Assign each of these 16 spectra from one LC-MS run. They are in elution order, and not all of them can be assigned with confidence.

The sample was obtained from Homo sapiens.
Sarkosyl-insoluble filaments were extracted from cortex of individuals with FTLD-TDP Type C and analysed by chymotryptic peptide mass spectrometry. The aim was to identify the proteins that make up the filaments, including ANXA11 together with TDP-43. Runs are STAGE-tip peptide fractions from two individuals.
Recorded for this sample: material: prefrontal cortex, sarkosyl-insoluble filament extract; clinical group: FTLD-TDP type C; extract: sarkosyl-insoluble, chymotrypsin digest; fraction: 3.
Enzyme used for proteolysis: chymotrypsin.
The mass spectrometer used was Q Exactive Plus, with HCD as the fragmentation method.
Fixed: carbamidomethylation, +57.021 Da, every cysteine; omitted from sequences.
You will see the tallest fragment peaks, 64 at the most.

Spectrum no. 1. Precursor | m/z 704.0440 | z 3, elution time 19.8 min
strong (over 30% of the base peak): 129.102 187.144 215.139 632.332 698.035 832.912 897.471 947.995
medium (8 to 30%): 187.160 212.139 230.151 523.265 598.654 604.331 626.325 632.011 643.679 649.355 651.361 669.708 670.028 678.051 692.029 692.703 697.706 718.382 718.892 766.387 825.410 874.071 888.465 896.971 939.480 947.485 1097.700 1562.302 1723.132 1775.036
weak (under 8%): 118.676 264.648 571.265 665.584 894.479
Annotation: [(523.265, "y4"), (651.361, "y5 +K"), (766.387, "y6 +D"), (894.479, "y7 +K"), (604.331, "y10(2+) +KAN"), (718.382, "y12(2+) +LD"), (832.912, "y14(2+) +ND"), (896.971, "y15(2+) +K"), (947.485, "y16(2+) +T"), (215.139, "b2 +TL"), (888.465, "y15-17(2+)"), (187.144, "a2"), (697.706, "p-17(3+)"), (698.035, "p-17(3+) 13C"), (897.471, "y15(2+) 13C")]
Interpretation: TLTKNDLDKANKDKANRY picked at isotope +2
How sure: 99%
Calculated monoisotopic mass: 2107.1022 Da
Explained intensity: 51%
Observed mass: 2109.110 Da (M+2 peak)
Order taken from the database: T1-L2, N5-D6, L7-D8, K9-N11, A15-Y18

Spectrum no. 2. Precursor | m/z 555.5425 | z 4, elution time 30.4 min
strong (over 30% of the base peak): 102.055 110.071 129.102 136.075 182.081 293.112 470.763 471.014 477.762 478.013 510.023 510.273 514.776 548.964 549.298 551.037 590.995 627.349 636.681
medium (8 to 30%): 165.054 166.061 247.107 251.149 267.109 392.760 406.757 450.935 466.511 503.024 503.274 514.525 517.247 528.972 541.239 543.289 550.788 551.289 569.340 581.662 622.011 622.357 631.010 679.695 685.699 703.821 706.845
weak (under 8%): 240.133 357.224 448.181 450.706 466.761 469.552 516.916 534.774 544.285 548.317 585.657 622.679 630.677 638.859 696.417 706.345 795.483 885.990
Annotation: [(182.081, "y1 +Y"), (448.181, "y3 +HE"), (541.239, "y9(2+)"), (703.821, "y12(2+) +PVE"), (469.552, "y12(3+)"), (357.224, "b6(2+)"), (406.757, "b7(2+) +V"), (569.340, "b10(2+) +PVE"), (450.935, "b12(3+) +GR"), (528.972, "b14(3+) +PH"), (885.990, "b16(2+) +GE"), (590.995, "b16(3+)"), (636.681, "b17(3+) +H"), (679.695, "b18(3+) +E"), (293.112, "y2-18"), (696.417, "b6-17"), (795.483, "b7-17"), (550.788, "p-18(4+)"), (551.037, "p-17(4+)"), (102.055, "E immonium"), (110.071, "H immonium"), (136.075, "Y immonium"), (551.289, "p-17(4+) 13C")]
Interpretation: LRRTVSVPVEGRPHGEHEY picked at isotope +1
How sure: 90%
Calculated monoisotopic mass: 2217.1403 Da
Explained intensity: 42%
Observed mass: 2218.141 Da (M+1 peak)
Order taken from the database: L1-S6, P8-E10, G11-R12, P13-H14, G15-E16

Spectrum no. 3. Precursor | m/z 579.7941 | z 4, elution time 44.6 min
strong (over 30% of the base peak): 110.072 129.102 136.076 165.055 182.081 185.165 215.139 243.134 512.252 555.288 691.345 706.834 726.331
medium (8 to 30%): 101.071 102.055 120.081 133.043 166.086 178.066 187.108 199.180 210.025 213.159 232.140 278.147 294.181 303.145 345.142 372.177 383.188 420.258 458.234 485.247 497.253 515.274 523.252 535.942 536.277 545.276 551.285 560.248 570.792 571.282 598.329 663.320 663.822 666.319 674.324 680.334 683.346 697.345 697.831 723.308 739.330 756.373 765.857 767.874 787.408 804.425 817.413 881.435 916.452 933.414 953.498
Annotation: [(232.140, "y2 +GR"), (458.234, "y4 +PE"), (555.288, "y5 +P"), (278.147, "y5(2+)"), (683.346, "y6 +Q"), (739.330, "y13(2+)"), (916.452, "y16(2+) +IKI"), (551.285, "y19(4+) +VRD"), (485.247, "b4"), (598.329, "b5 +I"), (420.258, "b7(2+) +KI"), (767.874, "b13(2+)"), (512.252, "b13(3+)"), (817.413, "b14(2+) +V"), (545.276, "b14(3+)"), (881.435, "b15(2+) +Q"), (666.319, "y6-17"), (101.071, "Q immonium"), (102.055, "E immonium"), (110.072, "H immonium"), (133.043, "C(cam) immonium")]
Interpretation: NVRDIKIGPECHDVQPPEGR
How sure: 90%
Calculated monoisotopic mass: 2315.1441 Da
Explained intensity: 33%
Observed mass: 2315.147 Da
Cleavage: one end was not made by the enzyme
Order taken from the database: V2-D4, K6-I7, G8-D13, P17-E18, G19-R20

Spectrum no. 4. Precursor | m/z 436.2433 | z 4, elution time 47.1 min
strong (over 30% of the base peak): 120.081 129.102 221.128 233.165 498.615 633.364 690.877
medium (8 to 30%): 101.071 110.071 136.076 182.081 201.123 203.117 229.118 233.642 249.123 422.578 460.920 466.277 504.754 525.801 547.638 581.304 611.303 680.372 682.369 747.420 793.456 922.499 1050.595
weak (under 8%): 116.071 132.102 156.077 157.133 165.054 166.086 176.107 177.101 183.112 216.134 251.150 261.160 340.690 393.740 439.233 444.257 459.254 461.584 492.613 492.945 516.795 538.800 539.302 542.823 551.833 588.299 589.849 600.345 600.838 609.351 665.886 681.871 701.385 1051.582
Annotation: [(182.081, "y1 +Y"), (466.277, "y3 +RK"), (233.642, "y3(2+)"), (581.304, "y4 +D"), (680.372, "y5 +V"), (340.690, "y5(2+)"), (793.456, "y6 +I"), (922.499, "y7 +E"), (1050.595, "y8 +K"), (525.801, "y8(2+)"), (589.849, "y9(2+) +K"), (633.364, "y10(2+) +S"), (422.578, "y10(3+)"), (690.877, "y11(2+) +N(deam)"), (460.920, "y11(3+)"), (747.420, "y12(2+) +L"), (498.615, "y12(3+)"), (547.638, "y13(3+) +F"), (249.123, "b2 +TF"), (516.795, "y8-18(2+)"), (681.871, "y11-18(2+)"), (682.369, "y11-17(2+)"), (221.128, "a2"), (201.123, "int. LN(deam)-28"), (216.134, "int. SK"), (229.118, "int. LN(deam)"), (233.165, "int. FL-28"), (261.160, "int. FL"), (459.254, "int. N(deam)SKK"), (120.081, "F immonium"), (136.076, "Y immonium")]
Interpretation: TFLN(deam)SKKEIVDRKY
How sure: 99%
Calculated monoisotopic mass: 1740.9410 Da
Explained intensity: 71%
Observed mass: 1740.944 Da
Order taken from the database: R12-K13

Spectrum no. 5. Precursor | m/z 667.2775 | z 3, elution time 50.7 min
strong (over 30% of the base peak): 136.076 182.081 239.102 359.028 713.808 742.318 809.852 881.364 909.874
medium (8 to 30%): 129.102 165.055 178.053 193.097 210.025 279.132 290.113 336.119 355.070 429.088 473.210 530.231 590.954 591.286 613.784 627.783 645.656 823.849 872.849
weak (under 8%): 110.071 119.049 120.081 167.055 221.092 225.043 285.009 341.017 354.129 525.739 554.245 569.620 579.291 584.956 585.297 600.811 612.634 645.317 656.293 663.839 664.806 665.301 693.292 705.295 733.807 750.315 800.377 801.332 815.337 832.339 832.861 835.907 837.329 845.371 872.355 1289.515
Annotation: [(182.081, "y1 +Y"), (239.102, "y2 +G"), (354.129, "y3 +N(deam)"), (473.210, "b5"), (530.231, "b6 +G"), (693.292, "b7 +Y"), (750.315, "b8 +G"), (525.739, "b11(2+) +SGR"), (554.245, "b12(2+) +G"), (627.783, "b13(2+) +F"), (656.293, "b14(2+) +G"), (713.808, "b15(2+) +D"), (742.318, "b16(2+) +G"), (823.849, "b17(2+) +Y"), (881.364, "b18(2+) +N(deam)"), (909.874, "b19(2+) +G"), (221.092, "y2-18"), (336.119, "y3-18"), (1289.515, "y13-18"), (705.295, "b15-17(2+)"), (733.807, "b16-17(2+)"), (815.337, "b17-17(2+)"), (872.355, "b18-18(2+)"), (872.849, "b18-17(2+)"), (665.301, "a7"), (120.081, "F immonium"), (136.076, "Y immonium")]
Interpretation: RGGSDGYGSGRGFGDGYN(deam)GY
How sure: 99%
Calculated monoisotopic mass: 1998.8092 Da
Explained intensity: 59%
Observed mass: 1998.811 Da
Order taken from the database: R1-D5, S9-R11

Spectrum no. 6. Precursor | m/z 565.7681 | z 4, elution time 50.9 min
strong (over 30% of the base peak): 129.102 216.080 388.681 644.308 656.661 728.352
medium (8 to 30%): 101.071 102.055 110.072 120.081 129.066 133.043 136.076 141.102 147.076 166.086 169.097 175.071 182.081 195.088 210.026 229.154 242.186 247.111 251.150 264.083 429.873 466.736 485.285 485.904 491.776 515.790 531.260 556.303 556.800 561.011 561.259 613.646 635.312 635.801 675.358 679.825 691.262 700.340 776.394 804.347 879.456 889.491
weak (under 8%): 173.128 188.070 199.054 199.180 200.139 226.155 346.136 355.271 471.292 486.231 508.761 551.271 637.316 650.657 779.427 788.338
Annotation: [(466.736, "y7(2+)"), (531.260, "y8(2+) +E"), (644.308, "y10(2+) +PE"), (429.873, "y10(3+)"), (679.825, "y11(2+) +A"), (728.352, "y12(2+) +P"), (485.904, "y12(3+)"), (613.646, "y16(3+)"), (656.661, "y17(3+) +E"), (700.340, "y18(3+) +M"), (691.262, "b6"), (346.136, "b6(2+)"), (804.347, "b7 +I"), (133.043, "a1"), (264.083, "a2"), (561.011, "p-18(4+)"), (561.259, "p-17(4+)"), (141.102, "int. PA-28"), (169.097, "int. PA"), (101.071, "Q immonium"), (102.055, "E immonium")]
Interpretation: CMEGRGIPAPEEERTRQGW picked at isotope +1
How sure: 99%
Calculated monoisotopic mass: 2258.0321 Da
Explained intensity: 43%
Observed mass: 2259.043 Da (M+1 peak)
Order taken from the database: G4-G6, P10-E11, E13-W19

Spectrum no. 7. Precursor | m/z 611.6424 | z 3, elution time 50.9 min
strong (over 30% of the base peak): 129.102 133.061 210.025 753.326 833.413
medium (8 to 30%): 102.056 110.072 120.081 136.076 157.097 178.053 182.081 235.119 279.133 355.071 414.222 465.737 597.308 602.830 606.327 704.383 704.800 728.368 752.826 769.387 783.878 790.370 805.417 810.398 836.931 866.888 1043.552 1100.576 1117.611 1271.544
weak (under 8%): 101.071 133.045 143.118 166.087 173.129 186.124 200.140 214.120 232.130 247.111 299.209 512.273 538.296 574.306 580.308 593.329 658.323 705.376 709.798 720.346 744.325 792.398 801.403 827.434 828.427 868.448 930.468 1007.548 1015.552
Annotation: [(133.061, "y1 +N"), (232.130, "y2 +V"), (790.370, "y8"), (833.413, "b7"), (930.468, "b8 +P"), (465.737, "b8(2+)"), (1043.552, "b9 +L"), (1100.576, "b10 +G"), (801.403, "b15(2+)"), (214.120, "y2-18"), (606.327, "b11-17(2+)"), (792.398, "b15-18(2+)"), (143.118, "a2"), (805.417, "a7"), (1015.552, "a9"), (299.209, "int. LGK"), (102.056, "E immonium"), (136.076, "Y immonium")]
Interpretation: IGVRYDEPLGKNDGSVN
How sure: 90%
Calculated monoisotopic mass: 1831.9064 Da
Explained intensity: 36%
Observed mass: 1831.905 Da
Cleavage: one end was not made by the enzyme
Order taken from the database: I1-E7, K11-S15

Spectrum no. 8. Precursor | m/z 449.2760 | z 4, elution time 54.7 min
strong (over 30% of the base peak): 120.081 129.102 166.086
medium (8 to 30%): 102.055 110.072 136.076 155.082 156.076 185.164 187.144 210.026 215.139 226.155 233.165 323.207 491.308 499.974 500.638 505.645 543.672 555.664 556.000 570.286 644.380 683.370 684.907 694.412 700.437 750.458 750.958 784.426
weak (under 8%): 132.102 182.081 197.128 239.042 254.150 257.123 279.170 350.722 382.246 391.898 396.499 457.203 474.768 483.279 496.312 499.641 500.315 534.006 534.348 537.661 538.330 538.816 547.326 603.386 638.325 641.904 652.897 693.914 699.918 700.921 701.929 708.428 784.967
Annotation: [(166.086, "y1 +F"), (279.170, "y2 +L"), (603.386, "y5 +PKV"), (700.437, "y6 +P"), (350.722, "y6(2+)"), (641.904, "y11(2+)"), (555.664, "y15(3+)"), (226.155, "b2 +KP"), (382.246, "b4 +GV"), (547.326, "b10(2+)"), (644.380, "b12(2+) +PP"), (708.428, "b13(2+) +K"), (505.645, "b14(3+) +V"), (538.816, "b10-17(2+)"), (699.918, "b13-17(2+)"), (254.150, "int. PGV"), (323.207, "int. PPK"), (102.055, "E immonium"), (120.081, "F immonium"), (556.000, "y15(3+) 13C")]
Interpretation: KPGVEAIRKNPPKVLF picked at isotope +1
How sure: 99%
Calculated monoisotopic mass: 1792.0723 Da
Explained intensity: 41%
Observed mass: 1793.075 Da (M+1 peak)
Order taken from the database: G3-V4, A6-N10

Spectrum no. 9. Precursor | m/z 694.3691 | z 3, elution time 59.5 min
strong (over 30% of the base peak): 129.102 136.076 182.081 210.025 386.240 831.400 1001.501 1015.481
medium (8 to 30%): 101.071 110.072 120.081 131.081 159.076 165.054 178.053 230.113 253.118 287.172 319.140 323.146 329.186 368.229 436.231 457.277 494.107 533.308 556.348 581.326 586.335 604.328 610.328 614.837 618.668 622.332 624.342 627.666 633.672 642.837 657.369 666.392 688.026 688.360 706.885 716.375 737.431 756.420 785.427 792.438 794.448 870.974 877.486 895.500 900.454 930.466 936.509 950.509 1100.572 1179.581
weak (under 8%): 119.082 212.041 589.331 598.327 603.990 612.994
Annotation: [(182.081, "y1 +Y"), (253.118, "y2 +A"), (533.308, "y9(2+)"), (586.335, "b6"), (657.369, "b7 +A"), (329.186, "b7(2+)"), (785.427, "b8 +Q"), (900.454, "b9 +D"), (1015.481, "b10 +D"), (642.837, "b12(2+) +LR"), (706.885, "b13(2+) +K"), (756.420, "b14(2+) +V"), (870.974, "b16(2+) +TQ"), (688.026, "p-18(3+)"), (688.360, "p-17(3+)"), (230.113, "int. TGA"), (457.277, "int. KVTQ"), (101.071, "Q immonium"), (136.076, "Y immonium")]
Interpretation: GRITTGAQDDLRKVTQSAY picked at isotope +1
How sure: 90%
Calculated monoisotopic mass: 2079.0709 Da
Explained intensity: 30%
Observed mass: 2080.085 Da (M+1 peak)
Order taken from the database: G1-G6, L11-R12, T15-Q16

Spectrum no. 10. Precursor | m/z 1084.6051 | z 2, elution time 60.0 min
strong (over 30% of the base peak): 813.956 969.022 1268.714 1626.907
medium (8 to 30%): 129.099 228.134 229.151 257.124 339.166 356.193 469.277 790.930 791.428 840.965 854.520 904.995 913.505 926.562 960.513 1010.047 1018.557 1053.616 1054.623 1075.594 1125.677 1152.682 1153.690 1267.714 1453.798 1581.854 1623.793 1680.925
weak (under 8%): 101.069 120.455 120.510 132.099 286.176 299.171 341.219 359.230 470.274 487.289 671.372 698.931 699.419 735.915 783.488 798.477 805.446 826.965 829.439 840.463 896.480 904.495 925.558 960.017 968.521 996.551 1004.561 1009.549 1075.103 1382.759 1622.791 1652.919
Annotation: [(359.230, "y3 +QVL"), (487.289, "y4 +Q"), (299.171, "b3 +AVQ"), (783.488, "b7"), (854.520, "b8 +A"), (925.558, "b9 +A"), (1053.616, "b10 +Q"), (1152.682, "b11 +V"), (1267.714, "b12 +D"), (790.930, "b16(2+)"), (840.463, "b17(2+) +V"), (904.495, "b18(2+) +Q"), (968.521, "b19(2+) +Q"), (341.219, "y3-18"), (469.277, "y4-18"), (960.017, "b19-17(2+)"), (1009.549, "b20-17(2+)"), (791.428, "b16(2+) 13C"), (840.965, "b17(2+) 13C"), (904.995, "b18(2+) 13C"), (926.562, "b9 13C"), (960.513, "b19-17(2+) 13C"), (969.022, "b19(2+) 13C"), (1010.047, "b20-17(2+) 13C"), (1054.623, "b10 13C"), (1153.690, "b11 13C"), (1268.714, "b12 13C")]
Interpretation: AVQTKRVAAQVDGGAQVQQVL picked at isotope +2
How sure: 60%
Also possible: AVQTKRVAAQVDGGAQ(deam)VQQVL picked at isotope +1 - 35%
The extra dalton could be deamidation or an isotope peak.
Observed mass: 2167.196 Da (M+2 peak)

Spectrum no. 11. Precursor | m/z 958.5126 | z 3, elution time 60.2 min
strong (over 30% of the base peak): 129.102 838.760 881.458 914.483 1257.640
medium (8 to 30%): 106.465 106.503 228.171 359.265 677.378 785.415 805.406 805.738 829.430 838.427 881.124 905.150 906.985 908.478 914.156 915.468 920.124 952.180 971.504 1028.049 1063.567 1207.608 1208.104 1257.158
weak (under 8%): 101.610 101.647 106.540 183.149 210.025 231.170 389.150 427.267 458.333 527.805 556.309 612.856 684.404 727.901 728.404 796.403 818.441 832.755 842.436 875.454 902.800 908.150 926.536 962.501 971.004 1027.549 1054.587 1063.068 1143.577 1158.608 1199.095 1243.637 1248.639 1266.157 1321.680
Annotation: [(231.170, "y2 +VL"), (359.265, "y3 +K"), (458.333, "y4 +V"), (818.441, "y7 +ACE"), (1158.608, "y20(2+)"), (427.267, "b4"), (556.309, "b5 +E"), (684.404, "b6 +K"), (926.536, "b8 +NK"), (527.805, "b9(2+) +Q"), (612.856, "b11(2+) +GL"), (677.378, "b12(2+) +E"), (727.901, "b13(2+) +T"), (785.415, "b14(2+) +D"), (842.436, "b15(2+) +N"), (971.004, "b17(2+) +KE"), (1027.549, "b18(2+) +L"), (1063.068, "b19(2+) +A"), (1207.608, "b21(2+) +CE"), (962.501, "b17-17(2+)"), (1199.095, "b21-17(2+)"), (389.150, "int. CEV"), (728.404, "b13(2+) 13C"), (971.504, "b17(2+) 13C"), (1028.049, "b18(2+) 13C"), (1063.567, "b19(2+) 13C"), (1208.104, "b21(2+) 13C")]
Interpretation: KANLEKNKQGLETDNKELACEVKVL picked at isotope +2
How sure: 95%
Calculated monoisotopic mass: 2870.5172 Da
Explained intensity: 25%
Observed mass: 2872.516 Da (M+2 peak)
Order taken from the database: K1-L4, N7-K8, G10-L11, K16-E17, C20-E21, V24-L25

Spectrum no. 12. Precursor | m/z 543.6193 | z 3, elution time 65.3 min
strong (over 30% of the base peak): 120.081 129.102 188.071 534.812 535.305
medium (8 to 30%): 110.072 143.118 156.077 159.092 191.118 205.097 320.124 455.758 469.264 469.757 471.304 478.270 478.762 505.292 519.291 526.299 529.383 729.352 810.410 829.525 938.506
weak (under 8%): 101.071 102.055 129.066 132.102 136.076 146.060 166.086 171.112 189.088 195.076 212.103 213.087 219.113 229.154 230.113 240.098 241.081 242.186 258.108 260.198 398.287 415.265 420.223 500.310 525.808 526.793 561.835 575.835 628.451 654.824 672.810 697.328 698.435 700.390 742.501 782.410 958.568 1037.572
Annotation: [(205.097, "y1 +W"), (320.124, "y2 +D"), (189.088, "b2 +TS"), (782.410, "b7"), (420.223, "b8(2+) +G"), (938.506, "b9 +V"), (469.757, "b9(2+)"), (1037.572, "b10 +V"), (519.291, "b10(2+)"), (575.835, "b11(2+) +I"), (101.071, "Q immonium"), (110.072, "H immonium"), (159.092, "W immonium")]
Interpretation: TSLKSHQGVVIASDW picked at isotope +1
How sure: 99%
Calculated monoisotopic mass: 1626.8366 Da
Explained intensity: 20%
Observed mass: 1627.836 Da (M+1 peak)
Order taken from the database: T1-S2, L3-Q7, A12-S13

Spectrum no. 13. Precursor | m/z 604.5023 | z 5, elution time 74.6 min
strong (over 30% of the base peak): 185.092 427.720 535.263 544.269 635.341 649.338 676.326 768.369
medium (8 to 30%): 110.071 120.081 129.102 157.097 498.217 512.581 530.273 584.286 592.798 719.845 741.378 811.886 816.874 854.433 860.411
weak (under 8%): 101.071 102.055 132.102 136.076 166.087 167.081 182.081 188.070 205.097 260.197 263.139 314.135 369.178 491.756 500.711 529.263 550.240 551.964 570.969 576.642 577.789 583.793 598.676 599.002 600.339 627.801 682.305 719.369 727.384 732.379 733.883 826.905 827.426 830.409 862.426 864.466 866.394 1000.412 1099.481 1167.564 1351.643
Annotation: [(166.087, "y1 +F"), (854.433, "y6"), (427.720, "y6(2+)"), (1167.564, "y9 +PTD"), (584.286, "y9(2+)"), (627.801, "y10(2+) +S"), (1351.643, "y11 +P"), (676.326, "y11(2+)"), (719.845, "y12(2+) +S"), (768.369, "y13(2+) +P"), (512.581, "y13(3+)"), (811.886, "y14(2+) +S"), (860.411, "y15(2+) +P"), (544.269, "b10(2+)"), (592.798, "b11(2+) +P"), (649.338, "b12(2+) +I"), (741.378, "b14(2+) +PS"), (535.263, "b10-18(2+)"), (583.793, "b11-18(2+)"), (732.379, "b14-18(2+)"), (102.055, "a1"), (157.097, "int. PS-28"), (167.081, "int. PS-18"), (185.092, "int. PS"), (314.135, "int. PTD"), (369.178, "int. PSPS"), (498.217, "int. PSPTD"), (120.081, "F immonium")]
Interpretation: ERVRMGPSSSPIPSPSPSPTDPKRCFF picked at isotope +2
How sure: 90%
Calculated monoisotopic mass: 3015.4695 Da
Explained intensity: 67%
Observed mass: 3017.475 Da (M+2 peak)
Order taken from the database: E1-S10, P19-D21, P22-F26

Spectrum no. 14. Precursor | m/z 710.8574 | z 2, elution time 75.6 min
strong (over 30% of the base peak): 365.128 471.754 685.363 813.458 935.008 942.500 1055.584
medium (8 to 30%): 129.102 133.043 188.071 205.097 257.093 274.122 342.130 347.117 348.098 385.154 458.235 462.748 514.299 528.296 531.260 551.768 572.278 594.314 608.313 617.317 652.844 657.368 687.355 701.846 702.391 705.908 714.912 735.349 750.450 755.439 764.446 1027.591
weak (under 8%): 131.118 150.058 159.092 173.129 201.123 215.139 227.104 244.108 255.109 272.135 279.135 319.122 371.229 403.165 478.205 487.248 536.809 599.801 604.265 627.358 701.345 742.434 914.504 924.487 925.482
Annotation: [(205.097, "y1 +W"), (365.128, "y2 +C"), (735.349, "y5 +KEI"), (652.844, "y10(2+)"), (272.135, "b2 +DR"), (458.235, "b4 +SV"), (572.278, "b5 +N"), (685.363, "b6 +I"), (813.458, "b7 +K"), (942.500, "b8 +E"), (471.754, "b8(2+)"), (1055.584, "b9 +I"), (528.296, "b9(2+)"), (608.313, "b10(2+) +C"), (347.117, "y2-18"), (255.109, "b2-17"), (924.487, "b8-18"), (925.482, "b8-17"), (462.748, "b8-18(2+)"), (599.801, "b10-17(2+)"), (657.368, "a6"), (914.504, "a8"), (1027.591, "a9"), (701.345, "p-18(2+)"), (701.846, "p-17(2+)"), (274.122, "int. IC"), (371.229, "int. IKE"), (385.154, "int. EIC-18"), (403.165, "int. EIC"), (531.260, "int. KEIC"), (133.043, "C(cam) immonium"), (159.092, "W immonium")]
Interpretation: DRSVNIKEICW picked at isotope +1
How sure: 99%
Calculated monoisotopic mass: 1418.6976 Da
Explained intensity: 64%
Observed mass: 1419.700 Da (M+1 peak)
Order taken from the database: S3-V4

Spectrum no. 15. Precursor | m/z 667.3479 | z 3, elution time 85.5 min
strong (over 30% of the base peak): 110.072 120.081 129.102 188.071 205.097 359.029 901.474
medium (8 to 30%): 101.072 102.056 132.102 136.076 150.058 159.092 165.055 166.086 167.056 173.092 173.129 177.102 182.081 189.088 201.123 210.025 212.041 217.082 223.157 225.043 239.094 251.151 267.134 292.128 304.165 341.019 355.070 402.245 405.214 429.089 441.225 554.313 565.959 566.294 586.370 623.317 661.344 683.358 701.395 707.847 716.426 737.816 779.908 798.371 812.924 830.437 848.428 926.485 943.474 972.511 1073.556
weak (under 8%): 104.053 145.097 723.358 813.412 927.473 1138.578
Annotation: [(132.102, "y1 +L"), (402.245, "y3 +RN"), (586.370, "y5 +AI"), (701.395, "y6 +D"), (830.437, "y7 +E"), (901.474, "y8 +A"), (972.511, "y9 +A"), (1073.556, "y10 +T"), (723.358, "y13(2+) +EDK"), (779.908, "y14(2+) +I"), (848.428, "y15(2+) +H"), (565.959, "y15(3+)"), (205.097, "b2 +GF"), (304.165, "b3 +V"), (441.225, "b4 +H"), (554.313, "b5 +I"), (683.358, "b6 +E"), (798.371, "b7 +D"), (926.485, "b8 +K"), (813.412, "y7-17"), (177.102, "a2"), (661.344, "p-17(3+)"), (102.056, "E immonium"), (110.072, "H immonium"), (120.081, "F immonium"), (566.294, "y15(3+) 13C")]
Interpretation: GFVHIEDKTAAEDAIRNL picked at isotope +1
How sure: 99%
Calculated monoisotopic mass: 1998.0171 Da
Explained intensity: 43%
Observed mass: 1999.022 Da (M+1 peak)
Order taken from the database: G1-F2, A14-I15, R16-N17

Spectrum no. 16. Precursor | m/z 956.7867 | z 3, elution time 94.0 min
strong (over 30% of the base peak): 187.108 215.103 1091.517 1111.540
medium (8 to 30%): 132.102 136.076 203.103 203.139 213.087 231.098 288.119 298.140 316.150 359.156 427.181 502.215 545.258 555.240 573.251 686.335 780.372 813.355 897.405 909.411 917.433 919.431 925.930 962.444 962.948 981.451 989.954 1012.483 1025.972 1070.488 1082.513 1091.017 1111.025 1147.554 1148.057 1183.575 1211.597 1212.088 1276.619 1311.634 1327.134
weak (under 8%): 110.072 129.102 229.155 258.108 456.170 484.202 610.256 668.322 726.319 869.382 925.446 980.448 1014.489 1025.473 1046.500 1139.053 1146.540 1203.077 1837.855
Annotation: [(132.102, "y1 +L"), (203.139, "y2 +A"), (780.372, "y7"), (917.433, "y8 +H"), (1014.489, "y9 +P"), (1111.540, "y10 +P"), (1837.855, "y16"), (919.431, "y16(2+)"), (962.948, "y17(2+) +S"), (1012.483, "y18(2+) +V"), (1091.517, "y20(2+) +GT"), (1148.057, "y21(2+) +L"), (1183.575, "y22(2+) +A"), (1212.088, "y23(2+) +G"), (1276.619, "y24(2+) +E"), (1327.134, "y25(2+) +T"), (215.103, "b2 +DV"), (316.150, "b3 +T"), (502.215, "b5 +EG"), (573.251, "b6 +A"), (686.335, "b7 +L"), (1082.513, "y20-18(2+)"), (1139.053, "y21-18(2+)"), (1203.077, "y23-18(2+)"), (298.140, "b3-18"), (427.181, "b4-18"), (484.202, "b5-18"), (555.240, "b6-18"), (668.322, "b7-18"), (925.446, "b10-18"), (187.108, "a2"), (545.258, "a6"), (203.103, "int. TE-28"), (213.087, "int. TE-18"), (231.098, "int. TE"), (258.108, "int. EGA"), (288.119, "int. TEG"), (359.156, "int. TEGA"), (110.072, "H immonium"), (136.076, "Y immonium")]
Interpretation: DVTEGALGTVSPTHN(deam)FEPPHYDGIEAL picked at isotope +1
How sure: 90%
Calculated monoisotopic mass: 2866.3297 Da
Explained intensity: 77%
Observed mass: 2867.338 Da (M+1 peak)
Order taken from the database: D1-V2, G8-T9, P12-E17, Y21-E25